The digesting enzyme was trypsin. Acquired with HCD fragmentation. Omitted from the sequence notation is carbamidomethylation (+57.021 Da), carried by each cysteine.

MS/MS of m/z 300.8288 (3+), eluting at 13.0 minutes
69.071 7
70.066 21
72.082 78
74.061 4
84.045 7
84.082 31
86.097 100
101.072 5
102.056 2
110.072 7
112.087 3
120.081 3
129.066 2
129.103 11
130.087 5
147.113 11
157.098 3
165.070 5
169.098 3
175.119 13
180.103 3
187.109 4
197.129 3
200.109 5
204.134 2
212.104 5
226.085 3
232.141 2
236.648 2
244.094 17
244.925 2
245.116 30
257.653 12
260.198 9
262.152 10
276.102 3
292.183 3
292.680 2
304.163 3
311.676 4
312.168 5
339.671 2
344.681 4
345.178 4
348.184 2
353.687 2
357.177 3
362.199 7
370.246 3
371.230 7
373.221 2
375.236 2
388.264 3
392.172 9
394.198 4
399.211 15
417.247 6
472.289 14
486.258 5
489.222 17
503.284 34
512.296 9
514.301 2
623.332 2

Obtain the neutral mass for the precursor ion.
The neutral mass is 899.465 Da, from (m/z − 1.00728) × 3.

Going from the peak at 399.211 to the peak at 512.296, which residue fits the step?
Observed 113.085, residue mass 113.084, matched to leucine or isoleucine (L/I).

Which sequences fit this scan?
IM[+15.9949]QIHSR
Certainty: 0.99

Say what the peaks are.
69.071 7 unknown
70.066 21 unknown
72.082 78 unknown
74.061 4 unknown
84.045 7 Imm-Q-NH3
84.082 31 unknown
86.097 100 Imm-L/I
101.072 5 Imm-Q
102.056 2 unknown
110.072 7 Imm-H
112.087 3 Imm-R-NH3
120.081 3 unknown
129.066 2 unknown
129.103 11 unknown
130.087 5 unknown
147.113 11 unknown
157.098 3 unknown
165.070 5 unknown
169.098 3 unknown
175.119 13 y1
180.103 3 unknown
187.109 4 unknown
197.129 3 b2-CH4SO
200.109 5 y3(2+)
204.134 2 unknown
212.104 5 unknown
226.085 3 unknown
232.141 2 unknown
236.648 2 unknown
244.094 17 unknown
244.925 2 unknown
245.116 30 unknown
257.653 12 unknown
260.198 9 unknown
262.152 10 y2
276.102 3 unknown
292.183 3 unknown
292.680 2 unknown
304.163 3 unknown
311.676 4 y5-H2O(2+)
312.168 5 y5-NH3(2+)
339.671 2 unknown
344.681 4 unknown
345.178 4 unknown
348.184 2 unknown
353.687 2 unknown
357.177 3 unknown
362.199 7 y6-CH4SO(2+)
370.246 3 unknown
371.230 7 unknown
373.221 2 unknown
375.236 2 unknown
388.264 3 unknown
392.172 9 unknown
394.198 4 y6(2+)
399.211 15 y3
417.247 6 unknown
472.289 14 unknown
486.258 5 unknown
489.222 17 unknown
503.284 34 unknown
512.296 9 y4
514.301 2 unknown
623.332 2 y5-NH3

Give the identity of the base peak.
For m/z 86.097, the assignment is Imm-L/I: the immonium ion of leucine or isoleucine.